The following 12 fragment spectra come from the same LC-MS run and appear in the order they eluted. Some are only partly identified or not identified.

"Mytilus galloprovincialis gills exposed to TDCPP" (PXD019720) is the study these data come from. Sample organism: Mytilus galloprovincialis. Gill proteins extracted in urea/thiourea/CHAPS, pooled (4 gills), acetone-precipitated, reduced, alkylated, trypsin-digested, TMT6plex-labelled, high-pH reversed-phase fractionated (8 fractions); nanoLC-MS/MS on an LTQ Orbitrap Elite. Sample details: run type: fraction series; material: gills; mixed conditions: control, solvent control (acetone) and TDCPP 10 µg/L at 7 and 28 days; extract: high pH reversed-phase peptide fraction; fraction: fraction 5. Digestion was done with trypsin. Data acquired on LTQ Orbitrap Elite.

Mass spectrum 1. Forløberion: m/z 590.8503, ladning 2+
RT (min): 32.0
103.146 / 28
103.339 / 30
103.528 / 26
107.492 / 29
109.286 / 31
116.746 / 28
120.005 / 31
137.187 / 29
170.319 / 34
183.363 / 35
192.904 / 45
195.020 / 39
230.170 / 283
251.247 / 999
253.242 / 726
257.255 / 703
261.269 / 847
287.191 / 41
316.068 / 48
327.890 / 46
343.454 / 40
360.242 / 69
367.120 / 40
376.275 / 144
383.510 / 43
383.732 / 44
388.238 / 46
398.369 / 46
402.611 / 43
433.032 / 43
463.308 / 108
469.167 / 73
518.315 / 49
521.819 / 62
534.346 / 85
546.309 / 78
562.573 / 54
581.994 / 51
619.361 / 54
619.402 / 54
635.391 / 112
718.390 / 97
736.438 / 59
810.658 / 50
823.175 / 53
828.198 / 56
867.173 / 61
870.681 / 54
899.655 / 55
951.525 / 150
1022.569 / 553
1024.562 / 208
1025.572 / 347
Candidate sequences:
* [TMT6plex]-GTGTTASK[TMT6plex] - probable
Intensity explained: 16%
Measured neutral mass: 1179.686 Da
Labelled peaks: [(230.17, "cleaved tag"), (287.19, "b1"), (360.24, "a2"), (376.28, "y1"), (388.24, "b2"), (463.31, "y2"), (518.32, "a4"), (534.35, "y3"), (546.31, "b4"), (635.39, "y4"), (718.39, "b6"), (736.44, "y5")]

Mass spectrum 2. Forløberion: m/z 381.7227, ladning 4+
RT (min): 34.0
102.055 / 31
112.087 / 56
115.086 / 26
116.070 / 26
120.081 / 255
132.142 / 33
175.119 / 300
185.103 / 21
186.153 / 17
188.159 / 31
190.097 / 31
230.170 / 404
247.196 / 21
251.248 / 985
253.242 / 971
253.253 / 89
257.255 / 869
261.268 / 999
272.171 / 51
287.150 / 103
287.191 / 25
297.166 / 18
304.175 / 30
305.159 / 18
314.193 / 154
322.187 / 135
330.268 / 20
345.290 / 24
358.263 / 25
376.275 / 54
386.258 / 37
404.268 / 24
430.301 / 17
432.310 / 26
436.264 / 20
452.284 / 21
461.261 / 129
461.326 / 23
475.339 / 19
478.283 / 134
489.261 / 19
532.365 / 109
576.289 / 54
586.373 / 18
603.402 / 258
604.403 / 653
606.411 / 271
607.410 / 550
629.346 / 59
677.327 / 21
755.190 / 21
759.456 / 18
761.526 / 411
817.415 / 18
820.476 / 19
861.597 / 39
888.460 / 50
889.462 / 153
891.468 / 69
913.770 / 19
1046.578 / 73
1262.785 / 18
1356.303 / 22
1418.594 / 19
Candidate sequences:
* [TMT6plex]-K[TMT6plex]ENTDFRR - probable
Intensity explained: 18%
Measured neutral mass: 1522.862 Da
Labelled peaks: [(102.06, "imm E"), (112.09, "imm R-NH3"), (120.08, "imm F"), (175.12, "y1"), (230.17, "cleaved tag"), (297.17, "y4 2+"), (314.19, "y2-NH3"), (461.26, "y3-NH3"), (478.28, "y3"), (576.29, "y4-NH3"), (677.33, "y5-NH3"), (1046.58, "b5")]

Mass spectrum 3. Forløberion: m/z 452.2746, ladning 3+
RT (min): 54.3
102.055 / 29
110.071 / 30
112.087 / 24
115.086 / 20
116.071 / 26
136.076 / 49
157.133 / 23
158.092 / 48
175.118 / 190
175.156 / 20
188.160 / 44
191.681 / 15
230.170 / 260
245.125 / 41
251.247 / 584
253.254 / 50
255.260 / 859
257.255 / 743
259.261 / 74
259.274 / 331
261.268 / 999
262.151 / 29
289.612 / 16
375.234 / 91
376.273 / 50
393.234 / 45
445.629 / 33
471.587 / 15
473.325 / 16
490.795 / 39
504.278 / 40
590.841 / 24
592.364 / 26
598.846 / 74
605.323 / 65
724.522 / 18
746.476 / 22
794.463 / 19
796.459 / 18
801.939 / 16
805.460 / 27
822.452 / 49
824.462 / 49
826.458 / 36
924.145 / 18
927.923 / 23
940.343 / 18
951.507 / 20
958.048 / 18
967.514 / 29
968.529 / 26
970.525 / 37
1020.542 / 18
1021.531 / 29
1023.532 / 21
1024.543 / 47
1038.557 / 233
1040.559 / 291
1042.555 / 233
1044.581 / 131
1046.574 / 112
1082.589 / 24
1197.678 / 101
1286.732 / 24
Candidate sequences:
* [TMT6plex]-YK[TMT6plex]TEISR - probable
Intensity explained: 14%
Measured neutral mass: 1353.802 Da
Labelled peaks: [(102.06, "imm E"), (112.09, "imm R-NH3"), (136.08, "imm Y"), (158.09, "y1-NH3"), (175.12, "y1"), (230.17, "cleaved tag"), (245.13, "y2-NH3"), (262.15, "y2"), (375.23, "y3"), (393.23, "b1"), (490.80, "b4 2+"), (504.28, "y4"), (605.32, "y5")]

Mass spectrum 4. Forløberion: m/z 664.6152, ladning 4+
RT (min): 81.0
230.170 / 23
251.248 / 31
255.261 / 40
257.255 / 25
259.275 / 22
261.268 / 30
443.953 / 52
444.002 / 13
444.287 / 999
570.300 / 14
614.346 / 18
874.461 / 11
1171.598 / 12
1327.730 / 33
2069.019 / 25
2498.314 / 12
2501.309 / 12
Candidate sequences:
* [TMT6plex]-K[TMT6plex]PLSAGNQMSETK[TMT6plex]EEYR - uncertain
Measured neutral mass: 2654.432 Da
Labelled peaks: [(230.17, "cleaved tag"), (2069.02, "y16")]

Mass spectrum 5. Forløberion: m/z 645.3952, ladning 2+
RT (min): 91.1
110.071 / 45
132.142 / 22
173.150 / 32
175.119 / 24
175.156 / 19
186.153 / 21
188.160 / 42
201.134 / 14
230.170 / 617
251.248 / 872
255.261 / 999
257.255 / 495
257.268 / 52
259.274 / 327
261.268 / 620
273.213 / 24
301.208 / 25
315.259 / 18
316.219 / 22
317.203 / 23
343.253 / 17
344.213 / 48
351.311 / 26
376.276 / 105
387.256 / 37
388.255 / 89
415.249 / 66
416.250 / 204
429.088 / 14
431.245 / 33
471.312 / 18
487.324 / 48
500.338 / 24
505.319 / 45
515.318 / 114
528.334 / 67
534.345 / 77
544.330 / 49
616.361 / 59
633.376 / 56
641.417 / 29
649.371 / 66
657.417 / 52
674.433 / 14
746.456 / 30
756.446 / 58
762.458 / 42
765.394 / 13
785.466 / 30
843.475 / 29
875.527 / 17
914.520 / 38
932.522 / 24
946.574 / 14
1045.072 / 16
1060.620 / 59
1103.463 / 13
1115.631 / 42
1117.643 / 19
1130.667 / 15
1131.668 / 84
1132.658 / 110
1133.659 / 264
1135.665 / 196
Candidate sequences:
* [TMT6plex]-NALIDSAK[TMT6plex] - probable
Intensity explained: 20%
Measured neutral mass: 1288.776 Da
Labelled peaks: [(230.17, "cleaved tag"), (316.22, "a1"), (344.21, "b1"), (376.28, "y1"), (387.26, "a2"), (415.25, "b2"), (500.34, "a3"), (528.33, "b3"), (534.35, "y3"), (641.42, "b4"), (649.37, "y4"), (756.45, "b5"), (762.46, "y5"), (843.48, "b6"), (914.52, "b7"), (946.57, "y7")]

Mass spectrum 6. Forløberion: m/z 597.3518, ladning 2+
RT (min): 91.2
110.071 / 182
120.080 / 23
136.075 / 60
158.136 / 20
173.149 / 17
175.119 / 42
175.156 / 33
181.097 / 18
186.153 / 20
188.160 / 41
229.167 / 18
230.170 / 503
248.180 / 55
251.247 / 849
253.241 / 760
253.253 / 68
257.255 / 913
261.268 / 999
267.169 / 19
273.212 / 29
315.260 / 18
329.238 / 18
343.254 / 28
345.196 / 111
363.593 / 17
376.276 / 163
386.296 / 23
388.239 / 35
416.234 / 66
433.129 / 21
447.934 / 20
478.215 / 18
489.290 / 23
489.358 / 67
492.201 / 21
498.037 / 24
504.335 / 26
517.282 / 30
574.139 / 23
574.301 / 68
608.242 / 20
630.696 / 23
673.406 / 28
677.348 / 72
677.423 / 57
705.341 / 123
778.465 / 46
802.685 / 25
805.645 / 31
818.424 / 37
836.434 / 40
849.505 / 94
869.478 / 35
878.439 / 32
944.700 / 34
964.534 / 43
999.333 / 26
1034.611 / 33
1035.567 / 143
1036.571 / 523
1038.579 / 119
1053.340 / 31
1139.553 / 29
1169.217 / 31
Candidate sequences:
* [TMT6plex]-DATGMLK[TMT6plex] - probable
Intensity explained: 21%
Measured neutral mass: 1192.689 Da
Labelled peaks: [(230.17, "cleaved tag"), (345.20, "b1"), (376.28, "y1"), (388.24, "a2"), (416.23, "b2"), (489.29, "a3"), (489.36, "y2"), (517.28, "b3"), (574.30, "b4"), (677.35, "a5"), (677.42, "y4"), (705.34, "b5"), (778.47, "y5"), (818.42, "b6"), (849.51, "y6")]

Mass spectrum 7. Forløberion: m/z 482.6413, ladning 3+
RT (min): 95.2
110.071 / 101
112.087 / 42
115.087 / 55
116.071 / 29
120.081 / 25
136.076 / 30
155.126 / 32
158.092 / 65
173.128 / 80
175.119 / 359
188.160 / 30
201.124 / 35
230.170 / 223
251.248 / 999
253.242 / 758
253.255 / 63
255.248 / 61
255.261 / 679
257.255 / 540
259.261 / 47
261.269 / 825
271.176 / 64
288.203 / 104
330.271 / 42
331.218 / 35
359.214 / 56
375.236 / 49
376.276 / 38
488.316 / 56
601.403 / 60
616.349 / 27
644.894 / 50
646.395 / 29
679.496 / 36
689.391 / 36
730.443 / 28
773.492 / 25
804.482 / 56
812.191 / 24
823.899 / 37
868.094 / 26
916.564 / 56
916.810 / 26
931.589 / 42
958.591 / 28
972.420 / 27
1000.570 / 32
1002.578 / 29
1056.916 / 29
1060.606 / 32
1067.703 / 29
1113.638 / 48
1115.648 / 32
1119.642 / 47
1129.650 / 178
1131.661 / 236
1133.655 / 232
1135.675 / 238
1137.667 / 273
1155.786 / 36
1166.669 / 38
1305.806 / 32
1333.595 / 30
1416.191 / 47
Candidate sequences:
* [TMT6plex]-EK[TMT6plex]ELISLR - probable
Intensity explained: 15%
Measured neutral mass: 1444.902 Da
Labelled peaks: [(112.09, "imm R-NH3"), (158.09, "y1-NH3"), (175.12, "y1"), (230.17, "cleaved tag"), (271.18, "y2-NH3"), (288.20, "y2"), (331.22, "a1"), (359.21, "b1"), (375.24, "y3"), (488.32, "y4"), (601.40, "y5"), (730.44, "y6"), (958.59, "b4")]

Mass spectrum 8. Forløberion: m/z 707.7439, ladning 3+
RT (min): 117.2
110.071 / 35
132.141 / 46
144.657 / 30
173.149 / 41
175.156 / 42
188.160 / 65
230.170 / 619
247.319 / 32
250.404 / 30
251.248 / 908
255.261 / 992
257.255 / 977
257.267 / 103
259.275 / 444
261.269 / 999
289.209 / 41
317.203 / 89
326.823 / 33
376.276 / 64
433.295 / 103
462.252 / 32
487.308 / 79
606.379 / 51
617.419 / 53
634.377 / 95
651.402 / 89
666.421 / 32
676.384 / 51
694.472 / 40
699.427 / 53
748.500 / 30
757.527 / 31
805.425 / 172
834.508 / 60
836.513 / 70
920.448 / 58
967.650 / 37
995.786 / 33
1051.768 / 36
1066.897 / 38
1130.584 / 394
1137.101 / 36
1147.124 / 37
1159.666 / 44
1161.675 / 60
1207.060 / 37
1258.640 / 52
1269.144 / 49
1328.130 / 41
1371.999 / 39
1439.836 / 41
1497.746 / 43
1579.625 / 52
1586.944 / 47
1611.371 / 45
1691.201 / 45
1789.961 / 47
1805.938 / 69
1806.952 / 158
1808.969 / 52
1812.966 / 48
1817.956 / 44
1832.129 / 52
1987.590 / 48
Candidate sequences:
* [TMT6plex]-SLGFK[TMT6plex]PLDENEGK[TMT6plex] - probable
Intensity explained: 22%
Measured neutral mass: 2120.210 Da
Labelled peaks: [(230.17, "cleaved tag"), (289.21, "a1"), (317.20, "b1"), (376.28, "y1"), (433.30, "y2"), (487.31, "b3"), (606.38, "a4"), (634.38, "b4"), (676.38, "y4"), (805.43, "y5"), (920.45, "y6"), (1130.58, "y8")]

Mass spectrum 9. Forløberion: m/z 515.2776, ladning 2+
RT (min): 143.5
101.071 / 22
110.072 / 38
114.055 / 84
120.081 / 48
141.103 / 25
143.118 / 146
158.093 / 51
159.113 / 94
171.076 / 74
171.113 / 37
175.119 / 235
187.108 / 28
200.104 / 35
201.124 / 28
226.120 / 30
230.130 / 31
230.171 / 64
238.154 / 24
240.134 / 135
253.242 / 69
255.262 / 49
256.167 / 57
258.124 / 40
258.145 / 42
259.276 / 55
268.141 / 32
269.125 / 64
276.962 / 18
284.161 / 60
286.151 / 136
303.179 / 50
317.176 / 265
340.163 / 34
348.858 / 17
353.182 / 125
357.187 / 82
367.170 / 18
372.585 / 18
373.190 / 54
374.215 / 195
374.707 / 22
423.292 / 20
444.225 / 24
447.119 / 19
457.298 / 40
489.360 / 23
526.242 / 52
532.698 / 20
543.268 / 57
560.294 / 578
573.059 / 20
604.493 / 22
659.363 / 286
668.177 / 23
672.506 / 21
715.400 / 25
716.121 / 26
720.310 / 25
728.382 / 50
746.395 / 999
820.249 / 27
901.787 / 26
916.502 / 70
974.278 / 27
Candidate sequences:
* [Acetyl]-AGLSVWAQR - secure
Intensity explained: 75%
Measured neutral mass: 1028.541 Da
Labelled peaks: [(101.07, "imm Q"), (114.06, "b1"), (143.12, "GL-CO internal"), (158.09, "y1-NH3"), (159.11, "SV-CO internal"), (171.08, "b2"), (171.11, "GL internal"), (175.12, "y1"), (187.11, "SV internal"), (200.10, "AQ internal"), (201.12, "LS internal"), (230.13, "WA-CO internal"), (240.13, "GLS-H2O internal"), (256.17, "a3"), (258.12, "WA internal"), (258.15, "GLS internal"), (284.16, "b3"), (286.15, "y2-NH3"), (303.18, "y2"), (353.18, "b4-H2O"), (357.19, "y3-NH3"), (373.19, "SVW internal"), (374.22, "y3"), (444.23, "SVWA internal"), (543.27, "y4-NH3"), (560.29, "y4"), (659.36, "y5"), (728.38, "y6-H2O"), (746.40, "y6"), (916.50, "y8")]

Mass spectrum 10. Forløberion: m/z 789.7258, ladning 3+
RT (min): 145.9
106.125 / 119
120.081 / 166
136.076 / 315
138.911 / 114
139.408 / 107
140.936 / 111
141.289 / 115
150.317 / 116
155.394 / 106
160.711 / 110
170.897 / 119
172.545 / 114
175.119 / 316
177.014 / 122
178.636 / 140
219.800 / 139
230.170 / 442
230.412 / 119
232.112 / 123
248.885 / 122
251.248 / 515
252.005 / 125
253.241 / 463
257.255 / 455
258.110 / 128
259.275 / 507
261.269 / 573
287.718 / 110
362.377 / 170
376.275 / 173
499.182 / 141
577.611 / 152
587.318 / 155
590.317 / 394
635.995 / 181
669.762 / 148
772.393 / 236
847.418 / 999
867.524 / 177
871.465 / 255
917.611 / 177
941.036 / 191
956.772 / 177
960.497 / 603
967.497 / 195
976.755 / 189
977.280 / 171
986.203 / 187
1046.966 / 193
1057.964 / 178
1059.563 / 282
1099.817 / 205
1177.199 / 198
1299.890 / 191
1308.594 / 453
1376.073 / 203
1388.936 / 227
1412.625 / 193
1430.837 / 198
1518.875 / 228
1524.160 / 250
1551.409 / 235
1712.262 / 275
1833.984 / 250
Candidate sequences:
* [TMT6plex]-TC[Carbamidomethyl]VQELVYNC[Carbamidomethyl]VNAPVTDR - probable
Intensity explained: 30%
Measured neutral mass: 2366.156 Da
Labelled peaks: [(136.08, "imm Y"), (175.12, "y1"), (230.17, "cleaved tag"), (587.32, "y5"), (590.32, "b3"), (772.39, "y7"), (847.42, "b5"), (871.47, "y8"), (960.50, "b6"), (1059.56, "b7"), (1308.59, "y11")]

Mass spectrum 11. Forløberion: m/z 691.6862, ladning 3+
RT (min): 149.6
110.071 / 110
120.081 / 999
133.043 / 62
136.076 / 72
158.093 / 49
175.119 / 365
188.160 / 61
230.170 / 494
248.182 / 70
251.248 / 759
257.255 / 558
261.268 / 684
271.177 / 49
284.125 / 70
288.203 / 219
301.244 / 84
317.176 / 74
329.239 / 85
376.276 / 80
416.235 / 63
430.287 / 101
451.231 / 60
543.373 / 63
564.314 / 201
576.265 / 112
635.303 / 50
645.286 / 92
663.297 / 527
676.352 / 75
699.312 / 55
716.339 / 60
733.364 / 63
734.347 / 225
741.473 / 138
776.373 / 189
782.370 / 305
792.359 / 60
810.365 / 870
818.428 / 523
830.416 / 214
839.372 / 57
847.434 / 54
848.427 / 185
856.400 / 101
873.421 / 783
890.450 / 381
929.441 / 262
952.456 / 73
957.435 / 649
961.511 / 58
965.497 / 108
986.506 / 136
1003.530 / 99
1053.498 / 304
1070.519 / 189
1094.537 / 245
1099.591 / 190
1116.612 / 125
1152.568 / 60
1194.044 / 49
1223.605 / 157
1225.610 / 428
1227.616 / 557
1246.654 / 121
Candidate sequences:
* [TMT6plex]-GEC[Carbamidomethyl]SFFLLPGERFER - secure
Intensity explained: 51%
Measured neutral mass: 2072.037 Da
Labelled peaks: [(120.08, "imm F"), (133.04, "imm C(cam)"), (158.09, "y1-NH3"), (175.12, "y1"), (230.17, "cleaved tag"), (284.13, "PGE internal"), (416.24, "b2"), (451.23, "y3"), (576.27, "b3"), (635.30, "a4"), (645.29, "b4-H2O"), (663.30, "b4"), (716.34, "PGERFE internal"), (776.37, "y6-NH3"), (782.37, "a5"), (792.36, "b5-H2O"), (810.37, "b5"), (873.42, "y7-NH3"), (890.45, "y7"), (929.44, "a6"), (957.44, "b6"), (986.51, "y8-NH3"), (1003.53, "y8"), (1070.52, "b7"), (1099.59, "y9-NH3"), (1116.61, "y9"), (1246.65, "y10-NH3")]

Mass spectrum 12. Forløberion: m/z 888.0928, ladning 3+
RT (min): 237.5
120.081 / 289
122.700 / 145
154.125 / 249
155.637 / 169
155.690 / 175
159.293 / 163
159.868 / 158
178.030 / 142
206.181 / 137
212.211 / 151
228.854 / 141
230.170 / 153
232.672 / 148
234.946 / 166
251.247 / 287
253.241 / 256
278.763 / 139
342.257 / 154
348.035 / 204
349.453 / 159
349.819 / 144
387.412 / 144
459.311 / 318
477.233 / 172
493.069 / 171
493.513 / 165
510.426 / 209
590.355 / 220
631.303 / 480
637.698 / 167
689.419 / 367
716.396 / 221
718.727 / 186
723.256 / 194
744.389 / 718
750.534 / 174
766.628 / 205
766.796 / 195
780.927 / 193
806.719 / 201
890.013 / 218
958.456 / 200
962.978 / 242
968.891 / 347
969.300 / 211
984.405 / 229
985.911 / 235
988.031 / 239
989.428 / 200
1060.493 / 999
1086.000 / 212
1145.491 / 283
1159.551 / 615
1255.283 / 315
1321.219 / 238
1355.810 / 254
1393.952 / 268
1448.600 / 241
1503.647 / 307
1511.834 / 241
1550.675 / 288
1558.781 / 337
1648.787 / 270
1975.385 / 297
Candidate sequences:
* [TMT6plex]-SC[Carbamidomethyl]PGISNDVFEDLM[Oxidation]DVMMK[TMT6plex] - outside chance
* [TMT6plex]-SC[Carbamidomethyl]PGISNDVFEDLMDVM[Oxidation]MK[TMT6plex] - outside chance
* [TMT6plex]-SC[Carbamidomethyl]PGISNDVFEDLMDVMM[Oxidation]K[TMT6plex] - outside chance
The fragments leave the site open.
Measured neutral mass: 2661.257 Da
Labelled peaks for the leading candidate: [(120.08, "imm F"), (230.17, "cleaved tag"), (477.23, "b2"), (631.30, "b4"), (716.40, "a5"), (744.39, "b5"), (1060.49, "b8"), (1159.55, "b9"), (1550.68, "b12")]